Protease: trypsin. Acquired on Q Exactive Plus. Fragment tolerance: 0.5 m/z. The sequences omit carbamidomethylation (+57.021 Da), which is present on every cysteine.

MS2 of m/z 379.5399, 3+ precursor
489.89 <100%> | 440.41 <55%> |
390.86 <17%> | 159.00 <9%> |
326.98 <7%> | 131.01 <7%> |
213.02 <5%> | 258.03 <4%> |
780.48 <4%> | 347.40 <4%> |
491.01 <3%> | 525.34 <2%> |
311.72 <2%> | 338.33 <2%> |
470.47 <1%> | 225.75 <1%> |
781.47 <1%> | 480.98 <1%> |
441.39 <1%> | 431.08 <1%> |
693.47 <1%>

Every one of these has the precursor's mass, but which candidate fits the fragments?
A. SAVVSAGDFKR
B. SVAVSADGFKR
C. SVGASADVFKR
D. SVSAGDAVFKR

The peptide is SAVVSAGDFKR (A).

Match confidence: very high
Ions assigned: 131.01 = a2 | 159.00 = b2 | 326.98 = y9^3 | 347.40 = y6^2 | 390.86 = y7^2 | 440.41 = y8^2 | 489.89 = y9^2 | 693.47 = y6 | 780.48 = y7 | 781.47 = y7 iso1